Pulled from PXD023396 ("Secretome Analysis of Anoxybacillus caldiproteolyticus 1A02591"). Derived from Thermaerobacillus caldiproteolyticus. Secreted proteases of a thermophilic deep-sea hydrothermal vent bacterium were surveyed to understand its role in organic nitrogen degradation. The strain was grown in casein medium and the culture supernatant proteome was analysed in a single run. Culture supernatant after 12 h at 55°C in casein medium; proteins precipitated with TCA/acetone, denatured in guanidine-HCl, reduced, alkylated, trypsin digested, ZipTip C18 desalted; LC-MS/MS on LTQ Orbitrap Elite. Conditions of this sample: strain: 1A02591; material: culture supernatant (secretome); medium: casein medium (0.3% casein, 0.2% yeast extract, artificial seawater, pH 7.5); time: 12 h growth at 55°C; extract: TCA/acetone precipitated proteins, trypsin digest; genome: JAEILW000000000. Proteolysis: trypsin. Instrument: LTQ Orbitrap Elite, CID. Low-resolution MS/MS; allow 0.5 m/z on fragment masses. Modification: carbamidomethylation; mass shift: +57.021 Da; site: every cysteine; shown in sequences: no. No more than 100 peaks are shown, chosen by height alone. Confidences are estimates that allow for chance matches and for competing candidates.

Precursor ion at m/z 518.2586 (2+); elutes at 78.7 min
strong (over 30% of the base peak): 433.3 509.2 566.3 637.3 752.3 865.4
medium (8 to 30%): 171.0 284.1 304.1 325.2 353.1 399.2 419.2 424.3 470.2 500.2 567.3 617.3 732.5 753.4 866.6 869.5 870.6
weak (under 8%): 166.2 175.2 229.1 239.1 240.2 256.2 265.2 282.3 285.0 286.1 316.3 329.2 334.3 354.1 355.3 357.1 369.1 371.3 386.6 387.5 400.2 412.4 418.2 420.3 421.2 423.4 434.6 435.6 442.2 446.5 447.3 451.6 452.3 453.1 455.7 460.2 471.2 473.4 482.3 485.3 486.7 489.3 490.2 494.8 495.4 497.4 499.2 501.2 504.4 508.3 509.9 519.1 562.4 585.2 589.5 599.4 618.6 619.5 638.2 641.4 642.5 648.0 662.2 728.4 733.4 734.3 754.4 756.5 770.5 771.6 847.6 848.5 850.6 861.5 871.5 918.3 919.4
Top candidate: GIIDAFDER (0.99)
Mods: none; Calculated mass: 1034.5033 Da; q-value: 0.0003; Protein's organism: Thermaerobacillus caldiproteolyticus; Order not fixed by the main ion series: G1-I2
Fragment assignments:
ion	m/z
y6	752.3
y7(2+)	433.3
y7	865.4
y4	566.3
prec-H2O(2+)	509.2
y5	637.3
b5	470.2
y7 iso1	866.6
y3	419.2
b3	284.1
y6 iso1	753.4
b6	617.3
y2	304.1
y4 iso1	567.3
b2	171.0
b4	399.2
y7-H2O(2+)	424.3
b7	732.5
y5 iso1	638.2
b5 iso1	471.2
y6-H2O	734.3
y3 iso1	420.3
b7 iso1	733.4
y2-H2O	286.1
b4 iso1	400.2
b5-H2O	452.3
b8	861.5